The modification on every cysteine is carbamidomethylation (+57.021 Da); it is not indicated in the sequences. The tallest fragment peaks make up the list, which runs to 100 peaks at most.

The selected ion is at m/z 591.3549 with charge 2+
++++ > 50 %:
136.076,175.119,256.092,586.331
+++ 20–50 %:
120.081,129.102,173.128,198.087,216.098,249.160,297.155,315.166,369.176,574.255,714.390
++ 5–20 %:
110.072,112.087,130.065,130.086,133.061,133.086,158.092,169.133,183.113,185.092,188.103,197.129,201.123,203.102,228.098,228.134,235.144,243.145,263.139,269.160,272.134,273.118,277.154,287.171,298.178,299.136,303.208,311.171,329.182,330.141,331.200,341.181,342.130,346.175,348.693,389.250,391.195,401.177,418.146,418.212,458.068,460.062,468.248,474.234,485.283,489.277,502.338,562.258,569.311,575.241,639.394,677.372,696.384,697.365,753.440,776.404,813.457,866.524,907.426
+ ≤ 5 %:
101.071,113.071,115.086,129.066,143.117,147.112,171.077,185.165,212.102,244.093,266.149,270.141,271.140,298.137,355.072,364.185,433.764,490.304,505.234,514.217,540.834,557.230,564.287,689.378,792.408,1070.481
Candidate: TTLLNHILTR - 0.90
Error: +2.1 ppm
Explained intensity: 15%
Order not shown by the fragments: L8-T9
Peak identities:
175.119  y1
389.250  y3
502.338  y4
639.394  y5
753.440  y6
866.524  y7
433.764  y7++
490.304  y8++
540.834  y9++
203.102  b2
158.092  y1-NH3
185.092  b2-H2O
298.178  b3-H2O
110.072  immonium H
112.087  immonium R-NH3

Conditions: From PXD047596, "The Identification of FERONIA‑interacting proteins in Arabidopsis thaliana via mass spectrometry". This sample is of Arabidopsis thaliana origin. Protease for the digest: trypsin. Run on Q Exactive HF-X, fragmented with HCD.